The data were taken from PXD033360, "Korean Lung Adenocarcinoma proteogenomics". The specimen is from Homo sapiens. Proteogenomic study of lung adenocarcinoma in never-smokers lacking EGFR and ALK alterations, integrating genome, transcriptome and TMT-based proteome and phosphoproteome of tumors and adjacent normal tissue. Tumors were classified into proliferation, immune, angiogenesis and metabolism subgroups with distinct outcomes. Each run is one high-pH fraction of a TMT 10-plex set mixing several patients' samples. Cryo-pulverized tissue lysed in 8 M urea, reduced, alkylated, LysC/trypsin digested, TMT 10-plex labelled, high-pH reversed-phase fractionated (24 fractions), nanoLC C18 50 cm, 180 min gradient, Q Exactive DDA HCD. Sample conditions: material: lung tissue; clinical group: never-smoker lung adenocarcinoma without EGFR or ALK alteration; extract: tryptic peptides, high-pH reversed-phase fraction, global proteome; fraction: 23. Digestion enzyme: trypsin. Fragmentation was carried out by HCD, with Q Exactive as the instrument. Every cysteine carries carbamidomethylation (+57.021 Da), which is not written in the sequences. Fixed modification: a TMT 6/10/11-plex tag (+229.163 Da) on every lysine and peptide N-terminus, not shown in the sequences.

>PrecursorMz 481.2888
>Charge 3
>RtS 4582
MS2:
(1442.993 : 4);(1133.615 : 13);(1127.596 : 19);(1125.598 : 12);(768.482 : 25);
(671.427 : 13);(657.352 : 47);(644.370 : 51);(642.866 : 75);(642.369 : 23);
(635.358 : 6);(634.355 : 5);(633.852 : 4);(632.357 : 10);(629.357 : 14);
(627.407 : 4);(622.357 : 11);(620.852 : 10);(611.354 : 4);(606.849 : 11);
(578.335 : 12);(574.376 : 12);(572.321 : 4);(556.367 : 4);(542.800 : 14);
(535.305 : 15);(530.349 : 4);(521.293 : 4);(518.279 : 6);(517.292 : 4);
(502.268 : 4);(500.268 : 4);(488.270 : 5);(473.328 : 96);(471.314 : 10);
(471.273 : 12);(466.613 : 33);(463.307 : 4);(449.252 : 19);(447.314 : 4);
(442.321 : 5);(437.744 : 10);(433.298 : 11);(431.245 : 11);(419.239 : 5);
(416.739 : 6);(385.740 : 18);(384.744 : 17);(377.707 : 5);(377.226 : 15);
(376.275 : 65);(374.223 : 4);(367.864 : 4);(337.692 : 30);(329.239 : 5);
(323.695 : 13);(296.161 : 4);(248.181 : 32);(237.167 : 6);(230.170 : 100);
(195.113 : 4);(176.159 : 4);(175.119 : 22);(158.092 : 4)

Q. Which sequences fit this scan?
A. GSGSRPPTPK - 0.99

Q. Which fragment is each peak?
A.
230.170	cleaved tag
237.167	y2++
296.161	int PPT
337.692	b5++
374.223	b2
376.275	y1
377.707	b6-NH3++
384.744	y5++
431.245	b3
473.328	y2
500.268	b4-H2O
518.279	b4
556.367	y3-H2O
574.376	y3
578.335	y9++
657.352	b5-NH3
671.427	y4
768.482	y5

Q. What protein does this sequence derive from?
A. Serine/threonine-protein kinase VRK3 (VRK3, Q8IV63), residues 97 to 106.

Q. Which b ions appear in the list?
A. b2, b3, b4 and b5.

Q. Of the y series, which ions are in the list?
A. y1, y2, y3, y4, y5 and y9.